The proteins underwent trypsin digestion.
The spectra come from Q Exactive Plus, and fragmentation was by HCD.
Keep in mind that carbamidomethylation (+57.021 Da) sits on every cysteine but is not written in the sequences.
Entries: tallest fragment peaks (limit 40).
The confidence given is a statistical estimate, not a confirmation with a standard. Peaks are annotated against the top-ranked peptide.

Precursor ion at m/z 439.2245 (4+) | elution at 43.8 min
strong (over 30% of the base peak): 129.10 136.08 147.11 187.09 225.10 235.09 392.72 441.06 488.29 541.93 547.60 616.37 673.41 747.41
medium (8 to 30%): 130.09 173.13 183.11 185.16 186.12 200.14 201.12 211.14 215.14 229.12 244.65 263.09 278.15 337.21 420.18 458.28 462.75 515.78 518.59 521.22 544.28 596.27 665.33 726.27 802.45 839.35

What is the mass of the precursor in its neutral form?
The calculation (m/z − 1.00728) × 4 returns 1752.869 Da.

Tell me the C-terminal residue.
Lysine, written K.

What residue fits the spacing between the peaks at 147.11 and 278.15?
A difference of 131.04 is observed; it matches methionine (M), residue mass 131.04.

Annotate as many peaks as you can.
  147.11 y1
  278.15 y2
  488.29 y4
  244.65 y4^2+
  673.41 y6
  337.21 y6^2+
  802.45 y7
  515.78 y9^2+
  518.59 y13^3+
  547.60 y14^3+
  201.12 b2
  596.27 b5
  839.35 b7
  420.18 b7^2+
  129.10 y1-18
  130.09 y1-17
  392.72 y7-18^2+
  183.11 b2-18
  173.13 a2
  186.12 int(GK)
  211.14 int(PL)
  225.10 int(SH)
  229.12 int(DL)

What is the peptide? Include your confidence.
LSHEEQDLEGKPLMK, 0.99

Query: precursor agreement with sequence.
The calculated m/z equals 439.2252; accordingly, the error equals -1.6 ppm.

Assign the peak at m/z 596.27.
The ion b5 gives the peak at m/z 596.27; it corresponds to the first 5 residues (LSHEE), charge 1+.

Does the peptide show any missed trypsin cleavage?
The peptide contains none.

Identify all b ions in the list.
b2, b5 and b7.